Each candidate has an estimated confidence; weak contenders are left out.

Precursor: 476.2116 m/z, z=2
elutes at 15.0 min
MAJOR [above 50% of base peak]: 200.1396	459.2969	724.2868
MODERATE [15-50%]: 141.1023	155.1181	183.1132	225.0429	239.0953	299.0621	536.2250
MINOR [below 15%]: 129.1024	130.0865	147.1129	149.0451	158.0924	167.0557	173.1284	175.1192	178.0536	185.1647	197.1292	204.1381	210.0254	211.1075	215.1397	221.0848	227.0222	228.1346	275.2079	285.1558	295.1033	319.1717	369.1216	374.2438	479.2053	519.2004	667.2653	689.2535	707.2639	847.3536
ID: NIGMGC(+57.02)GSR
How sure: almost certain
Calculated monoisotopic mass: 950.4062 Da | Bond coverage: 6 of 8 | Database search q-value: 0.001 | Precursor neutral mass: 950.409 Da | Order taken from the database: N1-I2, G7-S8
Identified fragments: y7 at 724.29; a2 at 200.14; y5 at 536.23; b2 at 228.13; y6 at 667.27; y1 at 175.12; b2-17 at 211.11; b3 at 285.16; y7-17 at 707.26; y1-17 at 158.09; y3 at 319.17; y4 at 479.21; y5-17 at 519.20

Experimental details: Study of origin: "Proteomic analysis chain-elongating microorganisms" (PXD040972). Cell pellets lysed by bead beating in TEAB/NaDOC/B-PER, TCA precipitation, reduction, alkylation, trypsin digestion, HLB SPE; nanoLC C18 (EASY-nLC 1200) with Q Exactive Plus Orbitrap, DDA top 10, label-free quantification. The sample: organism: Clostridium kluyveri-dominated enrichment culture; material: cell pellet; medium: mineral medium. The protease here was trypsin. Fragmentation type: HCD.